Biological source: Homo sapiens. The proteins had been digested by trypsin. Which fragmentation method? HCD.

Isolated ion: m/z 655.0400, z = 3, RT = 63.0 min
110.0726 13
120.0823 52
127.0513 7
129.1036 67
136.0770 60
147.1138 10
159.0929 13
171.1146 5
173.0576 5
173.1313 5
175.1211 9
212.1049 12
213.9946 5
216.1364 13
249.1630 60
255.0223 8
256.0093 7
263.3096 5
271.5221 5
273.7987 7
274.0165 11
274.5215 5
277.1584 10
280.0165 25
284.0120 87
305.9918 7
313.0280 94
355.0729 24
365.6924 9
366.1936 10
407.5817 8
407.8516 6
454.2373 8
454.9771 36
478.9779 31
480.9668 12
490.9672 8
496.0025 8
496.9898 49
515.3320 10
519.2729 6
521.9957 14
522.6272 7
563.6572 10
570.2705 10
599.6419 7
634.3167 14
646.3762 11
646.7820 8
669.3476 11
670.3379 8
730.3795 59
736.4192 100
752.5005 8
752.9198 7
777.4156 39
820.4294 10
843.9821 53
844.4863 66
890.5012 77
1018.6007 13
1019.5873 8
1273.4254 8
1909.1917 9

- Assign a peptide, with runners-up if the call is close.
  YISKPENLKLMMNLLR
Confidence in the match: 0.99
Close rivals: none in contention

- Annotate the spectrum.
  immonium Y at 136.0770, y1 at 175.1211, a2 at 249.1630, b2 at 277.1584, int PENL at 454.2373, y4 at 515.3320, y5 at 646.3762, y12++ at 736.4192, y6 at 777.4156, y14++ at 843.9821, y14++ iso1 at 844.4863, y7 at 890.5012, y8 at 1018.6007

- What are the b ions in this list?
  b2.

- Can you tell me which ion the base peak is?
  What appears at m/z 736.4192 is y12++, namely the last 12 residues (PENLKLMMNLLR), charge 2+.